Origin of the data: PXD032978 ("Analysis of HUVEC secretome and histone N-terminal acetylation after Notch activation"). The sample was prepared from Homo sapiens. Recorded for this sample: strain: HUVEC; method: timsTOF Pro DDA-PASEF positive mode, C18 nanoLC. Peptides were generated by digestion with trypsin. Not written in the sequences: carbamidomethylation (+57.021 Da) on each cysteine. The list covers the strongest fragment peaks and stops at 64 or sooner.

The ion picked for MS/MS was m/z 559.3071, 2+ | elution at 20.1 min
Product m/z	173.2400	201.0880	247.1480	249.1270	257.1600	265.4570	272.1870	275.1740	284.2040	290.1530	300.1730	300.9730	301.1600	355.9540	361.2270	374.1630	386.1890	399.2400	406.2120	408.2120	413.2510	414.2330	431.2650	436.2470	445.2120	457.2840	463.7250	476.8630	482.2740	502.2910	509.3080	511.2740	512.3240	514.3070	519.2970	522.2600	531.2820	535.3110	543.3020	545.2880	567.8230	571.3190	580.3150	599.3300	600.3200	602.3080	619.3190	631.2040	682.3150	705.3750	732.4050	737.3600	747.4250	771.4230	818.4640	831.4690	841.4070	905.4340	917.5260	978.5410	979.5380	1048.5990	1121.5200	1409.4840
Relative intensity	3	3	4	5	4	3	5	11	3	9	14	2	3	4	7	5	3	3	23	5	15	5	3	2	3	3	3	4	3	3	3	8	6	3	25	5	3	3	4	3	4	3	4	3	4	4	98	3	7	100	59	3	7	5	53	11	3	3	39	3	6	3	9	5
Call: AEVLWLMGAK (99%)
Molecular formula: C52H84N12O13S
Monoisotopic mass: 1116.6002 Da
Precursor mass error: -0.5 ppm
Explained intensity: 41%
Bonds covered: 6 of 9
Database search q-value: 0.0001
Taxon: Homo sapiens
Measured neutral mass: 1116.600 Da
Residues whose order the peaks leave open: A1-E2, G8-K10
Peak identities: 275.17 y3+, 406.21 y4+, 519.30 y5+, 705.38 y6+, 818.46 y7+, 917.53 y8+, 201.09 b2+, 599.33 b5+, 257.16 y3-H2O+, 399.24 internal VLW, 512.32 internal VLWL